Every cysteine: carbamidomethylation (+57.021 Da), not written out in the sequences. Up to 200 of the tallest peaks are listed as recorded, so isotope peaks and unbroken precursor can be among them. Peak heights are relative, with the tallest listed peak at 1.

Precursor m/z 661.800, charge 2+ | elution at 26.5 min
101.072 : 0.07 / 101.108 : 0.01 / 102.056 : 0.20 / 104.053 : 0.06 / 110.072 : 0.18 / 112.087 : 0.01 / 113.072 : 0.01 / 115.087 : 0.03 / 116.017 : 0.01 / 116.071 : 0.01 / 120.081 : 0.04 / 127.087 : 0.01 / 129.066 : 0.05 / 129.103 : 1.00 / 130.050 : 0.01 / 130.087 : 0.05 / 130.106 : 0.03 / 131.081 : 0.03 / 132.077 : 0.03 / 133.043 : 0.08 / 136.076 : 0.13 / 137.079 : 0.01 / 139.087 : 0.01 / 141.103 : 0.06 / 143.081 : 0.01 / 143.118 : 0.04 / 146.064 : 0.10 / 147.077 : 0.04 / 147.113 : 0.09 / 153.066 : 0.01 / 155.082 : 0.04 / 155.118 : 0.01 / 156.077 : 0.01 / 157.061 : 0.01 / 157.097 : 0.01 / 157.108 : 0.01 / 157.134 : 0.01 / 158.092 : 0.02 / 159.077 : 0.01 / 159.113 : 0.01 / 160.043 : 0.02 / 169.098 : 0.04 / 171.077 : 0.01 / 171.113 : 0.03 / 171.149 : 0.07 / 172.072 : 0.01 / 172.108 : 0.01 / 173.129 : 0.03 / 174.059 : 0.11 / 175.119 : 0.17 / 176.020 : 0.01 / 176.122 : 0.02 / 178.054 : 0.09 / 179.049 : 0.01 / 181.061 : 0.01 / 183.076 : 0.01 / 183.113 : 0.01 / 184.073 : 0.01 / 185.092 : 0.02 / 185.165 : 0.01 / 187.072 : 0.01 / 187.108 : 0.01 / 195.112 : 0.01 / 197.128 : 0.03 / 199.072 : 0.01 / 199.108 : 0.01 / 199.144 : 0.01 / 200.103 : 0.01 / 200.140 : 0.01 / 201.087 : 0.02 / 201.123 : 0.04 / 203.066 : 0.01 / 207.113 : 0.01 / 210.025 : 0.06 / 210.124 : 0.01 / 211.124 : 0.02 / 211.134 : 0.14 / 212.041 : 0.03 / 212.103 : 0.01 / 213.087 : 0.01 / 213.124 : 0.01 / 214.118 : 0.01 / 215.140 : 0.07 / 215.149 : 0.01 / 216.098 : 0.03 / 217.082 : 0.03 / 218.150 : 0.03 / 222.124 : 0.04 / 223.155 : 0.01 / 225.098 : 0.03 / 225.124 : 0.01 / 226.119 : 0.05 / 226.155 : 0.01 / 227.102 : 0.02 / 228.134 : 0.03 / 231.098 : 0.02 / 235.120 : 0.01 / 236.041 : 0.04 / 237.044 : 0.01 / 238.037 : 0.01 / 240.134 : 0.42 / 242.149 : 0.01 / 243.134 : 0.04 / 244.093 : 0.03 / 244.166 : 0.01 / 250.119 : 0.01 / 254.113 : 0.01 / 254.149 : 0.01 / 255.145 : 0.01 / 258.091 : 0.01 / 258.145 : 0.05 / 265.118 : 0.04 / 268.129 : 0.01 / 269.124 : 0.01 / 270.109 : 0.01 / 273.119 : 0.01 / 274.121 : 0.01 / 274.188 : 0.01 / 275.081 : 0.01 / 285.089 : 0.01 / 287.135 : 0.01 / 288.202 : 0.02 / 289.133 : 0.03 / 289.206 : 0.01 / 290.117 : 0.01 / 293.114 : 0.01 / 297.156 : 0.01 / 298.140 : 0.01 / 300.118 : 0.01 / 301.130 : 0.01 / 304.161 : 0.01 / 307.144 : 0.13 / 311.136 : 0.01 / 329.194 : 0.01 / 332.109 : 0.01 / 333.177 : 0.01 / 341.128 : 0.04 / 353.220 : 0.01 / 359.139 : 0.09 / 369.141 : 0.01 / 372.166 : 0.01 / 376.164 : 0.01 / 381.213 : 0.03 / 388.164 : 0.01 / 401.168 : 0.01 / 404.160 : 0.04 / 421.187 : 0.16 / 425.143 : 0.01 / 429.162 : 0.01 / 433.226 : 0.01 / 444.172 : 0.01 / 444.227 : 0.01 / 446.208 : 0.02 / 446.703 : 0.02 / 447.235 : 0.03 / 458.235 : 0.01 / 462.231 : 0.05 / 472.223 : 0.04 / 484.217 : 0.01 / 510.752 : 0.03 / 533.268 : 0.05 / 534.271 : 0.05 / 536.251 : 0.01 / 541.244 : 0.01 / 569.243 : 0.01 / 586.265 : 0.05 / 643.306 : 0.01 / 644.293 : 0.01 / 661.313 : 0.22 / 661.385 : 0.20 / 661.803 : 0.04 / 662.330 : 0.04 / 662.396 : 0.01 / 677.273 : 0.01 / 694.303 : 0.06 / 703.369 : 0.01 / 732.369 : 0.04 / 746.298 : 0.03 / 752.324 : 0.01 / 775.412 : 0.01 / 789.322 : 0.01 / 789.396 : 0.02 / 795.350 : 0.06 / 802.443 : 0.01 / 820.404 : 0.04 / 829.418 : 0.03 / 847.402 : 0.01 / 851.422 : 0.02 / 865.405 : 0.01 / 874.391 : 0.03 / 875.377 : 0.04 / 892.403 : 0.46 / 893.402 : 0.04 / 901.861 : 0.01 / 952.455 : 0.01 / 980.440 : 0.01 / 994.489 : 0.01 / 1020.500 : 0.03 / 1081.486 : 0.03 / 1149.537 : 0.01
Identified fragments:
101.108,imm. K
102.056,imm. E
104.053,imm. M
129.103,y(1)-H2O
130.087,y(1)-NH3
130.106,y(1)-H2O M+1
133.043,imm. C(cam)
146.064,a(1)
147.113,y(1)
174.059,b(1)
285.089,b(2)-H2O
289.133,y(2)-H2O
290.117,y(2)-NH3
307.144,y(2)
341.128,PTC-H2O internal
359.139,PTC internal
388.164,CIN internal
404.160,y(3)-NH3
421.187,y(3)
446.703,y(7) 2+
472.223,PTCI internal
510.752,y(8) 2+
534.271,y(4)
586.265,PTCIN internal
661.803,p 2+
677.273,y(5)-NH3
694.303,y(5)
746.298,PTCINC internal
789.322,b(6)
795.350,y(6)
874.391,y(7)-H2O
875.377,y(7)-NH3
892.403,y(7)
893.402,y(7) M+1
1020.500,y(8)
1149.537,y(9)
Candidate peptides:
  [Acetyl]-MEKPTCINCK | firm
PTMs: acetylation on the N-terminus
Formula: C53H91N15O18S3
Theoretical neutral mass: 1321.5829 Da
Intensity explained: 42%
Cleavages seen: 9 of 9
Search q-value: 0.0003
Measured neutral mass: 1321.585 Da
Stretches of unproven order: none

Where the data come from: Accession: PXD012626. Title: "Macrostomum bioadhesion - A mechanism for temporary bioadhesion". The sample was prepared from Macrostomum lignano. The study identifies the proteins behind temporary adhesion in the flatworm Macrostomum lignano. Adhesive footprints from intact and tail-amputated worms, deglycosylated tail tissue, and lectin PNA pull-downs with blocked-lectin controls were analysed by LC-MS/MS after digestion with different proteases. Conditions of this sample: strain: DV1; material: tail tissue; extract: deglycosylated. The peptides result from digestion with trypsin. Spectra were recorded on Q Exactive using HCD fragmentation.